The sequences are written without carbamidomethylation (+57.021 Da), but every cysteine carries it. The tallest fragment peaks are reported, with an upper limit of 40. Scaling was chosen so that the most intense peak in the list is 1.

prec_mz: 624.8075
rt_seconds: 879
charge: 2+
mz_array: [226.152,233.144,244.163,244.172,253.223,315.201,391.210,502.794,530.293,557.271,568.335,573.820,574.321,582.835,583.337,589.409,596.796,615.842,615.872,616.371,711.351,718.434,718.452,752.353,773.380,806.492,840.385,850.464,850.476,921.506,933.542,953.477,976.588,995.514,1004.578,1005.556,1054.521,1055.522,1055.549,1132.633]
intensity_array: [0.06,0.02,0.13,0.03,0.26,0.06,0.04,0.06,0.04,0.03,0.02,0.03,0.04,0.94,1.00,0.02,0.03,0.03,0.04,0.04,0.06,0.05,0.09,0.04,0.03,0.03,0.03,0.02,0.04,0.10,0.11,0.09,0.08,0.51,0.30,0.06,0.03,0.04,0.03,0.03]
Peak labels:
mz,ion
711.351,y6
840.385,y7
953.477,y8
1054.521,y9
391.210,b4-H2O
1055.522,y9 isotope
Match: GHTIEVQGDHR
Chance of being right: 0.90
Modifications: none
Calculated monoisotopic mass: 1247.6007 Da
Mass error: -0.2 ppm
Matched intensity: 6%
Backbone bonds with an ion: 4 of 10
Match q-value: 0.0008
Source protein: Protein translation factor SUI1 (NEF87_004695, A0ABY6HYB3)
Position in protein: 76-86
Neutral mass: 1247.600 Da
Order not shown by the fragments: G1-H2, V6-R11

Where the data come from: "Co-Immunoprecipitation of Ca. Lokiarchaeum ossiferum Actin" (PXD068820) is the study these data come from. The sample was prepared from Candidatus Lokiarchaeum ossiferum. Sample conditions: material: formaldehyde-crosslinked cell lysate; treatment: anti-Lokiactin antibody pull-down; extract: immunoprecipitation, on-bead digest. The digesting enzyme was trypsin. Data acquired on timsTOF HT.